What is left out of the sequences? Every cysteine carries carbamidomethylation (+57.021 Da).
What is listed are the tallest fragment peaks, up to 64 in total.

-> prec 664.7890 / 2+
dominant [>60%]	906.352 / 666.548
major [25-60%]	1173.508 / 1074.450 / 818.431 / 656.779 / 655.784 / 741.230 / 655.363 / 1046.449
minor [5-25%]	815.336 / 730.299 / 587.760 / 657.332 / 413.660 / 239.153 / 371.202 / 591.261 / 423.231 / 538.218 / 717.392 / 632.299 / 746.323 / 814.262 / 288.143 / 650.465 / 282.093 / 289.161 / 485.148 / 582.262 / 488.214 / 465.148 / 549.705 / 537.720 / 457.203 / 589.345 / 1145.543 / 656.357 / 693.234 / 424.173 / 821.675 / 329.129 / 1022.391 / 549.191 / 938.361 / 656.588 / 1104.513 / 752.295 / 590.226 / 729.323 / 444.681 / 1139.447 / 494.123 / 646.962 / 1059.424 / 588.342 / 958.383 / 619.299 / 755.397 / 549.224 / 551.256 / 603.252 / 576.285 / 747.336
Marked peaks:
mz,ion
423.23,y4
958.38,y8
371.20,b3
746.32,b6
906.35,b7
1074.45,b9
537.72,b9 2+
1173.51,b10
1046.45,a9
655.78,precursor-H2O 2+
329.13,int CPA
538.22,b9 2+ M+1
Rank 1: RVDQCSCPAVH - 0.98
Modified residues: only the fixed ones | Formula: C52H85N19O18S2 | Precursor mass error: -9.5 ppm | Bond coverage: 5 of 10 | From protein: Somatomedin-B and thrombospondin type-1 domain-containing protein (SBSPON, Q8IVN8) | Location: 249-259 | Organism: Homo sapiens | Precursor neutral mass: 1327.563 Da | Specificity: one end was not made by the enzyme

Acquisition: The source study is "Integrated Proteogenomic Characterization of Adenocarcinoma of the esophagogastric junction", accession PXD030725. Sample organism: Homo sapiens. Sample details: material: esophagogastric junction tissue. Proteolytic enzyme: trypsin. The peptides were measured on autoflex.